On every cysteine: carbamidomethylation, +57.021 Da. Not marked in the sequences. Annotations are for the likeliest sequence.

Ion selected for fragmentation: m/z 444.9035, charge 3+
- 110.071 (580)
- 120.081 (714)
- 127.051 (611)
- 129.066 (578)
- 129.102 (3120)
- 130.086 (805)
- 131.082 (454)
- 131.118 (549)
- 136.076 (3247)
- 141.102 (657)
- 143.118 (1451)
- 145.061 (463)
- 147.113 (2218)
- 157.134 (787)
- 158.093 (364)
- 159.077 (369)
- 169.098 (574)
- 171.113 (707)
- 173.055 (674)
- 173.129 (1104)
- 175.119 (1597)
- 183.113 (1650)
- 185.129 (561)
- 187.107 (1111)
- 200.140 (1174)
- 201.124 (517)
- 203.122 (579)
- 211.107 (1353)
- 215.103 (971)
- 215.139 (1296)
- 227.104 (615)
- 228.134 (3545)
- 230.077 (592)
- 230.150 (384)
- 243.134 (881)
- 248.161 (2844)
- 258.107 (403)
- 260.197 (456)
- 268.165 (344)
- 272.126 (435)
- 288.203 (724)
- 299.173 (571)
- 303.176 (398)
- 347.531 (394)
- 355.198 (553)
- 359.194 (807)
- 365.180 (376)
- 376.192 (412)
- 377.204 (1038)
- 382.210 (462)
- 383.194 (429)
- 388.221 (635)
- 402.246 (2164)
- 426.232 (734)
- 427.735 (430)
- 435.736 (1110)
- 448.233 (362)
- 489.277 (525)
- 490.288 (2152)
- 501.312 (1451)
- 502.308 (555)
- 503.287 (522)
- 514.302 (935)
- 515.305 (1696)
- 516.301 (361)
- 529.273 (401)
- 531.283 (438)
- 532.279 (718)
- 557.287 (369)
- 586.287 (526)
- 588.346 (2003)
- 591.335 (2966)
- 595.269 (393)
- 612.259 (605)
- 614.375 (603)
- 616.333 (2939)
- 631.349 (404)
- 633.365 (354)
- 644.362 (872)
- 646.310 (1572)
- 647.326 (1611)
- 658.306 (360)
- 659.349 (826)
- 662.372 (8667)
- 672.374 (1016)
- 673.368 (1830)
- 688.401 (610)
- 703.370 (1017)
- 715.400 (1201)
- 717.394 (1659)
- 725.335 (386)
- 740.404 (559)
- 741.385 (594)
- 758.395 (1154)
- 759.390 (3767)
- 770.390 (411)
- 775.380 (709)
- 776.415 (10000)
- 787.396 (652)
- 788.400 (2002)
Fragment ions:
y1+ 175.12
y2+ 303.18
y3+ 402.25
y4+ 501.31
y5+ 588.35
y7+ 776.42
b2+ 200.14
b4+ 426.23
y1-NH3+ 158.09
y6-NH3+ 672.37
y7-NH3+ 759.39
b2-NH3+ 183.11
Leading candidate: KAPEMSTSVVQR 99%
Calculated mass: 1331.6867 Da
Precursor mass error: +1.5 ppm
Cleavages seen: 8 of 11
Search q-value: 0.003
From protein: Formin-binding protein 4 (Fnbp4, Q6ZQ03)
Location: 801-812
Observed mass: 1331.689 Da
Another precursor seems to contribute: INATLETK, 2+, precursor 445.25. Ions: y1+ 147.11, b2+ 228.13, y2+ 248.16, b3+ 299.17, y3+ 377.20, y4+ 490.29, y5+ 591.34, y6+ 662.37

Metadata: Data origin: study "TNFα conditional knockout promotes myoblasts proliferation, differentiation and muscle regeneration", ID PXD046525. The sample was obtained from Mus musculus. The study asks how loss of TNFα in muscle affects myoblast differentiation and which proteins in the TNFα pathway change. Primary myoblasts from floxed control and TNFα conditional knockout mice were differentiated for 2 days, and their nuclear and cytoplasmic proteins were profiled separately. Sample details: material: primary myoblasts; genotype: floxed control (Tnf flox); time: 2 days differentiation; extract: nuclear protein fraction. Enzyme: trypsin. Acquired on Orbitrap Exploris 480 with HCD.